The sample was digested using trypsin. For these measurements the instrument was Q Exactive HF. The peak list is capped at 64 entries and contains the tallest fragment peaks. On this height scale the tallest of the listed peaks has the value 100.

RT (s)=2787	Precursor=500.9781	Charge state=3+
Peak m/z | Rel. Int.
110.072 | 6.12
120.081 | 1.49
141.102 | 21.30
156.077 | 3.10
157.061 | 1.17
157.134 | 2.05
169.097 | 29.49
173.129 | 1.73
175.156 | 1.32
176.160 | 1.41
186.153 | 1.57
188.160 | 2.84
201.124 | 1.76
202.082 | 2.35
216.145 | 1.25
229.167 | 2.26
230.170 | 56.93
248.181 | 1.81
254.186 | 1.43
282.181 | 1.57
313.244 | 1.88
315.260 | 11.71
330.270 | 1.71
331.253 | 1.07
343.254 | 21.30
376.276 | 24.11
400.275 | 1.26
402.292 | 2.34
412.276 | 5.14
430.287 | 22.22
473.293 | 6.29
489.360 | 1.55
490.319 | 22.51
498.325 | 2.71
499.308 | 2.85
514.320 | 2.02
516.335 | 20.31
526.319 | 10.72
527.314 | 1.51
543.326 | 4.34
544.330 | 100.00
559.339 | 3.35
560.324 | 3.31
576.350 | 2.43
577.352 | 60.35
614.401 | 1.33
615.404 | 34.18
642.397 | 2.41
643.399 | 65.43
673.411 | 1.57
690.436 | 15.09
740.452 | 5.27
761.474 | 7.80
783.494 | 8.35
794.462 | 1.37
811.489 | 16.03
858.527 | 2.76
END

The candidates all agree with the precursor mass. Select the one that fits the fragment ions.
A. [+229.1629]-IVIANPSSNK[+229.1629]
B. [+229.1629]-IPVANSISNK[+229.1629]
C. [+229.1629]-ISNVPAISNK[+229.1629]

Answer C: [+229.1629]-ISNVPAISNK[+229.1629]. Compare the matched b and y ions: 4 for A, 6 for B and 12 for C.

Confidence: secure
Annotated peaks:
* 141.10 = internal-PA-CO
* 169.10 = internal-PA
* 173.13 = internal-IS-CO
* 201.12 = internal-IS
* 202.08 = internal-SN
* 230.17 = intact tag
* 282.18 = internal-PAI
* 315.26 = a1
* 343.25 = b1
* 376.28 = y1
* 402.29 = a2
* 412.28 = b2-H2O
* 430.29 = b2
* 473.29 = y2-NH3
* 490.32 = y2
* 516.34 = a3
* 526.32 = b3-H2O
* 527.31 = y8-H2O^2+
* 544.33 = b3
* 559.34 = y3-H2O
* 560.32 = y3-NH3
* 577.35 = y3
* 615.40 = a4
* 643.40 = b4
* 673.41 = y4-NH3
* 690.44 = y4
* 740.45 = b5
* 761.47 = y5
* 783.49 = a6
* 794.46 = b6-NH3
* 811.49 = b6
* 858.53 = y6